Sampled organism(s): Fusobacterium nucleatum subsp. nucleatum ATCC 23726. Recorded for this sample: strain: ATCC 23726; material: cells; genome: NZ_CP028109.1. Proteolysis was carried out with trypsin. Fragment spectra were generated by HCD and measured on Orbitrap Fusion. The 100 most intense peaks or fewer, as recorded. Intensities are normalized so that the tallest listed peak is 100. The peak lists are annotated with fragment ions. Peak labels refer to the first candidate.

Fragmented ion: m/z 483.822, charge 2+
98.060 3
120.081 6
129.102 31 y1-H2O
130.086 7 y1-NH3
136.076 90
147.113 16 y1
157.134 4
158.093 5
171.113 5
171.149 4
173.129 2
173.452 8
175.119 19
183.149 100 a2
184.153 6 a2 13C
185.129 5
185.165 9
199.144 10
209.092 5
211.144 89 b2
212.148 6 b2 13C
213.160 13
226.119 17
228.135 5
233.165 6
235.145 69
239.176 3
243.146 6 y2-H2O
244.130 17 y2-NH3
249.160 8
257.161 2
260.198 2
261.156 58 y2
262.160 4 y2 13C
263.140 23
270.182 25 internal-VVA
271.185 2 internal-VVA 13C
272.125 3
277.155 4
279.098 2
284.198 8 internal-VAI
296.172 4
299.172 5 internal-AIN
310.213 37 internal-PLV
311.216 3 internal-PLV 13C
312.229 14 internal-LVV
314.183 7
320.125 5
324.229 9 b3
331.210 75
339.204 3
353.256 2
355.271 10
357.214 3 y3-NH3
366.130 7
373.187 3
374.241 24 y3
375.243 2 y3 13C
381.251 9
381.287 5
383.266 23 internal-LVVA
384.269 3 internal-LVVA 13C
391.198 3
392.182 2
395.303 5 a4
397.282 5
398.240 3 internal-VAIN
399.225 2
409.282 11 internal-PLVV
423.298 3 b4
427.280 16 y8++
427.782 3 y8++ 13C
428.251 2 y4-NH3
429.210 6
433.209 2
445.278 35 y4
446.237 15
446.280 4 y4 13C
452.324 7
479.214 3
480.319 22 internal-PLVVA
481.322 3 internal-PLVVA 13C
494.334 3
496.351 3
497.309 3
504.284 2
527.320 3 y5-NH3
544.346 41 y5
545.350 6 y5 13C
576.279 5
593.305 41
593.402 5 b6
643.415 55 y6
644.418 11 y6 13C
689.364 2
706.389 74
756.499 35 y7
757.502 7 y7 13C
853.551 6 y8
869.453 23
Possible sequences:
1) LPLVVAINK	99%
Mods: none
Elemental formula: C46H83N11O11
Monoisotopic mass: 965.6274 Da
Intensity explained: 54%
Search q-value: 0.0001
Protein: Formate--tetrahydrofolate ligase (fhs, Q8RHF4)
Taxon: Fusobacterium nucleatum
Further peaks fit a co-eluting peptide: VYLFDGVR, 2+, precursor 484.76. Ions: 175.119 (y1), 263.140 (b2), 331.210 (y3), 446.237 (y4), 593.305 (y5), 706.389 (y6), 869.453 (y7)